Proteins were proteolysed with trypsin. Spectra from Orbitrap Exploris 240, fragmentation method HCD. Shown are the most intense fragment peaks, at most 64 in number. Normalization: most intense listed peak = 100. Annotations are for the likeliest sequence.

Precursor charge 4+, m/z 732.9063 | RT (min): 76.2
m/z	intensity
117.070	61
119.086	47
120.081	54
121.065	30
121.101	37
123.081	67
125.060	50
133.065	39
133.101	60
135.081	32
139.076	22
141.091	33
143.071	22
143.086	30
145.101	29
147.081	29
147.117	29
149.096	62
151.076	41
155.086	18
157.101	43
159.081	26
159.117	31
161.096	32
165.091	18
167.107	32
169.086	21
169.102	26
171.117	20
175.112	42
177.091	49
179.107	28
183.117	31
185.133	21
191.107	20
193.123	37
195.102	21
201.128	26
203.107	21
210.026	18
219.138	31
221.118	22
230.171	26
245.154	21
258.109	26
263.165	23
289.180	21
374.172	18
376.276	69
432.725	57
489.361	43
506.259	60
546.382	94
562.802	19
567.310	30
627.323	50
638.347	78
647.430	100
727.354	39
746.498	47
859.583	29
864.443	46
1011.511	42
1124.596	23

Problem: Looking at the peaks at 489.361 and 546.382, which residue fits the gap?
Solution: Taking the difference yields 57.021, in agreement with glycine (G), residue mass 57.021.

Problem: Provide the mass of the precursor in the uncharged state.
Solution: Using (m/z − 1.00728) × 4, the mass is 2927.596 Da.

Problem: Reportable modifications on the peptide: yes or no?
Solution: Yes, modified as follows: a TMT 6/10/11-plex tag on the N-terminus and a TMT 6/10/11-plex tag on K22.

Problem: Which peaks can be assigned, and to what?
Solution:
mz,ion
120.081,Imm-F
230.171,tag ion
374.172,PEF internal
376.276,y1
432.725,b6^2
489.361,y2
506.259,b7^2
546.382,y3
562.802,b8^2
567.310,b3
627.323,b9^2
638.347,b4
647.430,y4
727.354,b11-H2O^2
746.498,y5
859.583,y6
864.443,b6
1011.511,b7
1124.596,b8

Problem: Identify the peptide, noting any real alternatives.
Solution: {"(tmt)-HAEAPEFIEMSVEQEILVTGIK(tmt)": 0.99}

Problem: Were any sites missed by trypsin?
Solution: No missed cleavages.

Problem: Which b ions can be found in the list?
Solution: b3, b4, b6, b7, b8 and b9.